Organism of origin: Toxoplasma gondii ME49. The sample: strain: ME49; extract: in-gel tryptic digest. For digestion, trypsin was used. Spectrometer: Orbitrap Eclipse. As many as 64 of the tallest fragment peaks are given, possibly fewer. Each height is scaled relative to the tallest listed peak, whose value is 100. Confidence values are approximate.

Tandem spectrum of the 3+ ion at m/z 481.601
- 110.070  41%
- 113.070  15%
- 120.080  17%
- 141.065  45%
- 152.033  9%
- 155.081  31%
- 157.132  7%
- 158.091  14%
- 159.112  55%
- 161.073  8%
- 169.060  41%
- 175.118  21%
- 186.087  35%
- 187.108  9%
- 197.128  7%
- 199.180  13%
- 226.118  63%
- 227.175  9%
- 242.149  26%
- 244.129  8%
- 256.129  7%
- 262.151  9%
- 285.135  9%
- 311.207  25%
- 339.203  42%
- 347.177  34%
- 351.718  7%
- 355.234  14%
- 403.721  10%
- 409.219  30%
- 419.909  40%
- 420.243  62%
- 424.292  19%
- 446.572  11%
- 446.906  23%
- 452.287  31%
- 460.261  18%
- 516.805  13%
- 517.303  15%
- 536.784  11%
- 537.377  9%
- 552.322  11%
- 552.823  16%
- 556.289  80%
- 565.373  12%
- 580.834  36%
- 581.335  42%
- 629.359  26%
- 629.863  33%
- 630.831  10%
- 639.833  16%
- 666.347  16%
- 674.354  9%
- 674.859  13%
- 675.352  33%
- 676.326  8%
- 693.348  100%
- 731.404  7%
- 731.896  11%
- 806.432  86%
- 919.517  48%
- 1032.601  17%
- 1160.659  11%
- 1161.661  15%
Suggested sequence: ANPGALLLHFFSR (very high, 99%)
Modified residues: none
Elemental formula: C68H103N19O16
Calculated monoisotopic mass: 1441.7830 Da
Explained intensity: 74%
Cleavages seen: 11 of 12
Precursor neutral mass: 1441.781 Da
Order not shown by the fragments: A1-N2
Peak annotations: 175.118: y(1); 262.151: y(2); 409.219: y(3); 556.289: y(4); 693.348: y(5); 347.177: y(5) 2+; 806.432: y(6); 403.721: y(6) 2+; 919.517: y(7); 460.261: y(7) 2+; 1032.601: y(8); 516.805: y(8) 2+; 552.322: y(9) 2+; 1160.659: y(10); 580.834: y(10) 2+; 629.359: y(11) 2+; 419.909: y(11) 3+; 186.087: b(2); 676.326: y(5)-NH3; 169.060: b(2)-NH3; 158.091: a(2); 155.081: int(PG); 199.180: int(LL-CO); 226.118: int(PGA); 227.175: int(LL); 242.149: int(GAL); 285.135: int(HF); 339.203: int(PGAL); 355.234: int(GALL); 452.287: int(PGALL); 565.373: int(PGALLL); 110.070: imm. H; 120.080: imm. F; 420.243: y(11) 3+ isotope; 517.303: y(8) 2+ isotope; 581.335: y(10) 2+ isotope; 629.863: y(11) 2+ isotope; 1161.661: y(10) isotope